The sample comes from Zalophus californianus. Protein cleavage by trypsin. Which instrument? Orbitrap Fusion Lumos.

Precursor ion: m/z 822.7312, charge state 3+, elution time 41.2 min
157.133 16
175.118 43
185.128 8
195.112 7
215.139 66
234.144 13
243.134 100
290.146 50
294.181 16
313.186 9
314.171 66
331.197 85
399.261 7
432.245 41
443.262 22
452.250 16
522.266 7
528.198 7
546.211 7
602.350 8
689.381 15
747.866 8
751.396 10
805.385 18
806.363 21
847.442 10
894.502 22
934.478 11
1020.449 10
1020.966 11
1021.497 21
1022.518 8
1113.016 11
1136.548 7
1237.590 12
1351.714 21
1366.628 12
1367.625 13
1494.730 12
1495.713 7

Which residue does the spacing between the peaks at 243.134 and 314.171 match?
Gap of 71.037 observed, consistent with residue mass 71.037 for alanine (A).

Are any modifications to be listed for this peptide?
No.

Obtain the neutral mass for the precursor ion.
The calculation (m/z − 1.00728) × 3 returns 2465.172 Da.

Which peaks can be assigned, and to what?
157.133 int. AI-CO, 185.128 int. AI, 215.139 a2, 234.144 y2, 243.134 b2, 313.186 y3-H2O, 314.171 b3, 331.197 y3, 432.245 y4, 602.350 y6, 689.381 y7, 747.866 y15^2, 847.442 y9, 934.478 y10, 1136.548 y12, 1237.590 y13, 1366.628 y14, 1367.625 y14 M+1, 1494.730 y15

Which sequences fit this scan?
LEAIEDDSVKETDSSSASAVTPSK 99%

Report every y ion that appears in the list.
y2, y3, y4, y6, y7, y9, y10, y12, y13, y14 and y15.

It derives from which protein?
Ubiquitin carboxyl-terminal hydrolase (USP14, A0A6J2BJC5), residues 215 to 238.